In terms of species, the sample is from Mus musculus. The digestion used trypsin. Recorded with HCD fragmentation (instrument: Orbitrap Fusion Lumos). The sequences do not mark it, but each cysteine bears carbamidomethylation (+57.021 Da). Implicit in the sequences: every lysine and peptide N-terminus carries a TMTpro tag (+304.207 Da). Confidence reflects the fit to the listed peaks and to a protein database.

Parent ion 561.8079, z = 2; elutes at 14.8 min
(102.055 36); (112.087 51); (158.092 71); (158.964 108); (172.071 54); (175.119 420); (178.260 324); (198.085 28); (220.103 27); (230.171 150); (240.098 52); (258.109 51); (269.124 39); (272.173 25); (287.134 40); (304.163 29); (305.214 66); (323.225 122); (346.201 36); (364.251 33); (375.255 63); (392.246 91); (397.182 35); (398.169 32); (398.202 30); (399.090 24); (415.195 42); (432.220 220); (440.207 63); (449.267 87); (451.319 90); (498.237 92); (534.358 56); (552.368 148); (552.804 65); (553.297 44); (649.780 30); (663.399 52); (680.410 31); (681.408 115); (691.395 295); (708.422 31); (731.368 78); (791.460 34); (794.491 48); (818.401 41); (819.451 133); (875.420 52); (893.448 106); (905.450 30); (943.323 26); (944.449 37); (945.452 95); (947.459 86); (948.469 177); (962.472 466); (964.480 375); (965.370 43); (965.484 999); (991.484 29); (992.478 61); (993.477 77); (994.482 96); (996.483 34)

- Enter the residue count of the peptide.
  It has 7 residues.

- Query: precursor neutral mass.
  M = (m/z − 1.00728) × 2 = 1121.601 Da.

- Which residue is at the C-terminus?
  Arginine (R)

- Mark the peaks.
  m/z 175.119: y1 +R
m/z 304.163: y2 +E
m/z 432.220: y3 +Q
m/z 731.368: y6 +GLE
m/z 392.246: b1 +S
m/z 449.267: b2 +G
m/z 691.395: b4 +LE
m/z 819.451: b5 +Q
m/z 158.092: y1-NH3
m/z 287.134: y2-NH3
m/z 415.195: y3-NH3
m/z 364.251: a1
m/z 534.358: a3
m/z 663.399: a4
m/z 791.460: a5
m/z 552.804: prec-H2O(2+)
m/z 553.297: prec-NH3(2+)
m/z 102.055: E immonium
m/z 112.087: R-NH3 immonium
m/z 305.214: tag ion

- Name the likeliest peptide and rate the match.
  SGLEQER - strong, 95%

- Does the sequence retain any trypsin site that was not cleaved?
  No missed cleavages.